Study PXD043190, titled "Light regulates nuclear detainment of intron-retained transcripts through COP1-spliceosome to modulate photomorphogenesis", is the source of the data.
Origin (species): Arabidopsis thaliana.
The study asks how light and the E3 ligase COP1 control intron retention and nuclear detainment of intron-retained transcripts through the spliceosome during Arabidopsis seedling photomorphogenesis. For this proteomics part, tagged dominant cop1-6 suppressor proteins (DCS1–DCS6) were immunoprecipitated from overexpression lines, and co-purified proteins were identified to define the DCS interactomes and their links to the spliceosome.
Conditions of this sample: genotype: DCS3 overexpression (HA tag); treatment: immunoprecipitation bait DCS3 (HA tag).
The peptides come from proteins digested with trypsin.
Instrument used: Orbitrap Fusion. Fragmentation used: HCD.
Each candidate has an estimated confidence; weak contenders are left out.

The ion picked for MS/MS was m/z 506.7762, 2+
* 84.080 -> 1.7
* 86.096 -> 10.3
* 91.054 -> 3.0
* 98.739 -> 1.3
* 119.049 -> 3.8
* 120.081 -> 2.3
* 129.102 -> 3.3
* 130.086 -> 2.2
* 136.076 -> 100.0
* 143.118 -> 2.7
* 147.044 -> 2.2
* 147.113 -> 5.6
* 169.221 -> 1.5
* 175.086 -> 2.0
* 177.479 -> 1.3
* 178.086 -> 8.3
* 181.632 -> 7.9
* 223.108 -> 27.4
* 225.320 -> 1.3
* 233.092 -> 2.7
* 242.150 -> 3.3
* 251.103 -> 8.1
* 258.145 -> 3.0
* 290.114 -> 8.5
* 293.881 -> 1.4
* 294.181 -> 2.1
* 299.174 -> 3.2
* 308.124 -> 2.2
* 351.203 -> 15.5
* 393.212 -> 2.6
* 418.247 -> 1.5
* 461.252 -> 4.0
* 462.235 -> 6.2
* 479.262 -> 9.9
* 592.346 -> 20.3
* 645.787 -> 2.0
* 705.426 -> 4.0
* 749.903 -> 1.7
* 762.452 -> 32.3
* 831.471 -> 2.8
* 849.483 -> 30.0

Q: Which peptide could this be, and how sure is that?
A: YSGILQGFK (99%)

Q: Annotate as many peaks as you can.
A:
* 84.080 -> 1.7 [imm(K-NH3)]
* 86.096 -> 10.3 [imm(L/I)]
* 91.054 -> 3.0 [?]
* 98.739 -> 1.3 [?]
* 119.049 -> 3.8 [?]
* 120.081 -> 2.3 [imm(F)]
* 129.102 -> 3.3 [y1-H2O]
* 130.086 -> 2.2 [y1-NH3]
* 136.076 -> 100.0 [imm(Y)]
* 143.118 -> 2.7 [?]
* 147.044 -> 2.2 [?]
* 147.113 -> 5.6 [y1]
* 169.221 -> 1.5 [?]
* 175.086 -> 2.0 [?]
* 177.479 -> 1.3 [?]
* 178.086 -> 8.3 [?]
* 181.632 -> 7.9 [?]
* 223.108 -> 27.4 [a2]
* 225.320 -> 1.3 [?]
* 233.092 -> 2.7 [b2-H2O]
* 242.150 -> 3.3 [int. LQ]
* 251.103 -> 8.1 [b2]
* 258.145 -> 3.0 [int. SGI]
* 290.114 -> 8.5 [b3-H2O]
* 293.881 -> 1.4 [?]
* 294.181 -> 2.1 [y2]
* 299.174 -> 3.2 [int. LQG]
* 308.124 -> 2.2 [b3]
* 351.203 -> 15.5 [y3]
* 393.212 -> 2.6 [?]
* 418.247 -> 1.5 [?]
* 461.252 -> 4.0 [y4-H2O]
* 462.235 -> 6.2 [y4-NH3]
* 479.262 -> 9.9 [y4]
* 592.346 -> 20.3 [y5]
* 645.787 -> 2.0 [?]
* 705.426 -> 4.0 [y6]
* 749.903 -> 1.7 [?]
* 762.452 -> 32.3 [y7]
* 831.471 -> 2.8 [y8-H2O]
* 849.483 -> 30.0 [y8]

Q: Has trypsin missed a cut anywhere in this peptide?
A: No, none.

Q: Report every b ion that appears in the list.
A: b2 and b3.

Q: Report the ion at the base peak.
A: The identity of the m/z 136.076 peak is imm(Y): the immonium ion of tyrosine.

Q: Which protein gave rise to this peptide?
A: Importin N-terminal domain-containing protein (AXX17_At3g08530, A0A178VBV4), residues 772 to 780 (not unique: other genes encoding it, 9).